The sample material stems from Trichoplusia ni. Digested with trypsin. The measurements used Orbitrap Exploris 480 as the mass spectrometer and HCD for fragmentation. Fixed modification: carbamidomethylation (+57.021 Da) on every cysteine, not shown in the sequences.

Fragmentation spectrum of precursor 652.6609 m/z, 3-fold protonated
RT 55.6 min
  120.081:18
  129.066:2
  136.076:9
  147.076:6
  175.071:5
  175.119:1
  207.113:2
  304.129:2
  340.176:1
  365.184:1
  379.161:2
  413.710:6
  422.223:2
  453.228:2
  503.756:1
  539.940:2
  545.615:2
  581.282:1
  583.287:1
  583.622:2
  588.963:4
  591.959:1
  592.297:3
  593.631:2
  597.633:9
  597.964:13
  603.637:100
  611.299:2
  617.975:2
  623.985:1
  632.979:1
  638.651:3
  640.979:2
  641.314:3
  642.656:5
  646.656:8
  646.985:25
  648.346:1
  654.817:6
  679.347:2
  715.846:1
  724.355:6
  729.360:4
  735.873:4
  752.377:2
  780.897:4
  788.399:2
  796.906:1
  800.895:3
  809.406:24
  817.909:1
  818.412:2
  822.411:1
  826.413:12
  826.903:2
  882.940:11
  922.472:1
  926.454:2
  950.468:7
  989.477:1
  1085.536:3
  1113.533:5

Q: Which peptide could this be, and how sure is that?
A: SSFGLRSSQYPHRMRF
Certainty: very strong, 99%
Runners-up: none close

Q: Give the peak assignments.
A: prec-17^3 (646.985); y13-17^2 (809.406); F immonium (120.081); y6-17 (826.413); y14-17^2 (882.940); Y immonium (136.076); prec-18^3 (646.656); b9 (950.468); a2 (147.076); y11-17^2 (724.355); y6-17^2 (413.710); y10^2 (654.817); b10 (1113.533); b2 (175.071); y12-17^2 (780.897); y5-17 (729.360); a10 (1085.536); y4-17 (592.297); y6^2 (422.223); b3-18 (304.129); y15-17^2 (926.454); b13^2 (752.377); y9^2 (611.299); y3 (453.228); y13^3 (545.615); b4 (379.161); b8 (822.411); y5-17^2 (365.184); y7-17 (989.477); a9 (922.472); y7^2 (503.756); b6 (648.346)